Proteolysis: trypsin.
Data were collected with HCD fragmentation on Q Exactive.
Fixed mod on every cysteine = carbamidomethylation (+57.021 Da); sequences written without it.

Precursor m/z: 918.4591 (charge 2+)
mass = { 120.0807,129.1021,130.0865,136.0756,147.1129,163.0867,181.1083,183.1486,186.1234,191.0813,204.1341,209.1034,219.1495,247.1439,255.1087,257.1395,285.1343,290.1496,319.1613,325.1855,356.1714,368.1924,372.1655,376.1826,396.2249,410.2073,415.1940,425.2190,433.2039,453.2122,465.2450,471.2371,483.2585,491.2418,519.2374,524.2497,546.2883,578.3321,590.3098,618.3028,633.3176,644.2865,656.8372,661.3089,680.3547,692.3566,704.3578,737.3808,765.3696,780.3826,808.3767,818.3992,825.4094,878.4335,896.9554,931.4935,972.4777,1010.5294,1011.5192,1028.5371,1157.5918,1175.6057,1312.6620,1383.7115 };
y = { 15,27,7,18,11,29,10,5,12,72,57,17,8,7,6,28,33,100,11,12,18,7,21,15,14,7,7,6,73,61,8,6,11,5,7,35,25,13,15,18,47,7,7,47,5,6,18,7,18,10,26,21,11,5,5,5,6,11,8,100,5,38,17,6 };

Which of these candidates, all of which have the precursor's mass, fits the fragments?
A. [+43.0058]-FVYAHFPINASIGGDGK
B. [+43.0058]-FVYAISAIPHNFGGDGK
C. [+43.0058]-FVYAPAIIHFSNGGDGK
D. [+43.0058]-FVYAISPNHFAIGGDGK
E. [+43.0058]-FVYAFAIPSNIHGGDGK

[+43.0058]-FVYAHFPINASIGGDGK, listed as A.

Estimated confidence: 90%
Assigned peaks: 120.0807 imm. F, 129.1021 y1-H2O, 130.0865 y1-NH3, 136.0756 imm. Y, 147.1129 y1, 163.0867 a1, 181.1083 AH-CO internal, 186.1234 y2-H2O, 191.0813 b1, 204.1341 y2, 209.1034 AH internal, 257.1395 HF-CO internal, 285.1343 HF internal, 290.1496 b2, 319.1613 y3, 325.1855 PIN internal, 356.1714 AHF internal, 372.1655 YAH internal, 376.1826 y4, 396.2249 PINA internal, 415.1940 y5-H2O, 425.2190 a3, 433.2039 y5, 453.2122 b3, 471.2371 VYAH internal, 483.2585 PINAS internal, 519.2374 YAHF internal, 524.2497 b4, 546.2883 y6, 633.3176 y7, 656.8372 y13^2, 661.3089 b5, 692.3566 y14^2, 704.3578 y8, 765.3696 y15-NH3^2, 780.3826 a6, 808.3767 b6, 818.3992 y9, 1010.5294 y11-H2O, 1011.5192 y11-NH3, 1028.5371 y11, 1157.5918 y12-H2O, 1175.6057 y12, 1312.6620 y13, 1383.7115 y14